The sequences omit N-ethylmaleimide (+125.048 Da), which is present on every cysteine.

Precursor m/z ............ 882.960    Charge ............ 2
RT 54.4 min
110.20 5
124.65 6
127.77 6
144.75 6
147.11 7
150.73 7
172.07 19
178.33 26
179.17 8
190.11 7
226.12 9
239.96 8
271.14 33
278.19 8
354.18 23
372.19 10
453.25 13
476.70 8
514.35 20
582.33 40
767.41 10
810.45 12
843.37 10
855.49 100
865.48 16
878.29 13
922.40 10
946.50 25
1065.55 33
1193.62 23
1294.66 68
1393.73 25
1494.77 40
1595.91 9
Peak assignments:
  147.11 y1+ +K
  1065.55 y9+
  1193.62 y10+ +Q
  1294.66 y11+ +T
  1393.73 y12+ +V
  1494.77 y13+ +T
  172.07 b2+ +NG
  271.14 b3+ +V
  372.19 b4+ +T
  946.50 y8-H2O+
  354.18 b4-H2O+
  453.25 b5-H2O+
Suggested sequence: NGVTVTQTW[+15.9949]TTSNVLK - 35%
Observed mass: 1763.905 Da

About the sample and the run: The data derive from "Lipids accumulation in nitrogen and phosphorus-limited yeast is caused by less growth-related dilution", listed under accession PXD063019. The study's record names Yarrowia lipolytica and Rhodotorula toruloides. Experimental condition: strain: IFO0880; material: cells; method: label-free data-dependent acquisition, Orbitrap Fusion Lumos. Peptides were generated by digestion with trypsin. Precursor fragmentation: HCD.